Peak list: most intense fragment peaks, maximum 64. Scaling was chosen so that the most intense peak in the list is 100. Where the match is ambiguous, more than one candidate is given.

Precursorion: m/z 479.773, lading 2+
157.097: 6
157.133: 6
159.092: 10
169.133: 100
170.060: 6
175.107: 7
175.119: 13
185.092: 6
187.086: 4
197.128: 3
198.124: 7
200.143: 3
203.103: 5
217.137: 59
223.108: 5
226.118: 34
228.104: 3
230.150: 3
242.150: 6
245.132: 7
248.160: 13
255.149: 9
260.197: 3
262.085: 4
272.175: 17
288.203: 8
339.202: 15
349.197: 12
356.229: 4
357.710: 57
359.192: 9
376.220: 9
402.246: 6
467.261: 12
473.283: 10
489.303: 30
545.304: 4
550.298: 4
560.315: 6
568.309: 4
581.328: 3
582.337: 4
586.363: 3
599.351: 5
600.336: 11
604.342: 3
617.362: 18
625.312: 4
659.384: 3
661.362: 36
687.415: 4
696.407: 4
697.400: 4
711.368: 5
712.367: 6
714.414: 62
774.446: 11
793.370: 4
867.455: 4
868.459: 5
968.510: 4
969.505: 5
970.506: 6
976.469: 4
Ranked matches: {"LMPQLQTK": 0.99}
Mods: none
Formula: C42H75N11O12S
Share of listed intensity explained: 50%
Bond coverage: 5 of 7
From protein: Restriction endonuclease type II NotI domain-containing protein (SPO1048, Q5LUK6)
Location: 241-248
Species: Ruegeria pomeroyi
Peak assignments:
y(2) 248.16
y(3) 376.22
y(4) 489.30
y(5) 617.36
y(6) 714.41
y(6)++ 357.71
b(2) 245.13
y(2)-H2O 230.15
y(3)-NH3 359.19
y(5)-H2O 599.35
y(5)-NH3 600.34
y(6)-H2O 696.41
y(6)-NH3++ 349.20
a(2) 217.14
int PQ-CO 198.12
int PQ 226.12
int QL 242.15
int PQL 339.20
int PQLQ 467.26
int PQLQT 568.31
Likely interfering peptide: AAETLAGIGR (2+, m/z 479.77): y(1) 175.12, y(4) 402.25, y(5) 473.28, y(6) 586.36, y(7) 687.42

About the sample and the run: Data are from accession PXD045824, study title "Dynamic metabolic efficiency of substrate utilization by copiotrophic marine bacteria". The study's record names Alteromonas macleodii and Ruegeria pomeroyi DSS-3. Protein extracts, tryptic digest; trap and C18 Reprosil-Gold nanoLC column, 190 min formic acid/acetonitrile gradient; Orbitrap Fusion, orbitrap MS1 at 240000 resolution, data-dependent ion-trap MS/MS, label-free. Experimental condition: strain: DSS-3; material: cells; medium: glucose + acetate. enzyme=trypsin. The instrument in this experiment was Orbitrap Fusion.